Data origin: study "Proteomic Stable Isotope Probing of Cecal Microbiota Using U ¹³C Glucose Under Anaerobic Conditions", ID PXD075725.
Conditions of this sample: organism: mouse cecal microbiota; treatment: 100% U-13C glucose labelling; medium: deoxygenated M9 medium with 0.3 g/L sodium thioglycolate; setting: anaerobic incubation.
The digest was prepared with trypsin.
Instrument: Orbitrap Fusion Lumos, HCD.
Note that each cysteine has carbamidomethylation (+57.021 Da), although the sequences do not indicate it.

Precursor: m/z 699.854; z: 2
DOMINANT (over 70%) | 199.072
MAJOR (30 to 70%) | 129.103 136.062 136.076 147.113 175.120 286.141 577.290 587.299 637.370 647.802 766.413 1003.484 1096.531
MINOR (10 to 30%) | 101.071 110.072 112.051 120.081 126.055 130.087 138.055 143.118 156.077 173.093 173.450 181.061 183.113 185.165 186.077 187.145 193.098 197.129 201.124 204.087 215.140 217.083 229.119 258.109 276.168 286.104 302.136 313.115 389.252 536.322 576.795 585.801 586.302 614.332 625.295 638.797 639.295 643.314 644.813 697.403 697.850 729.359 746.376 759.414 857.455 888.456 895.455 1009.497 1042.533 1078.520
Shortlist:
1. IDQGQKDYYLR, 99%
Molecular formula: C62H95N17O20 | Calculated mass: 1397.6939 Da | Explained intensity: 23% | Cleavages seen: 7 of 10 | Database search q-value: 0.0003 | Precursor neutral mass: 1397.693 Da
Peak identities: 175.120 y1 +R; 614.332 y4 +YYL; 729.359 y5 +D; 857.455 y6 +K; 1042.533 y8 +GQ; 585.801 y9^2+ +Q; 643.314 y10^2+ +D; 229.119 b2 +ID; 576.795 y9-18^2+; 577.290 y9-17^2+; 201.124 a2; 101.071 imm(Q); 136.076 imm(Y); 586.302 y9^2+ iso1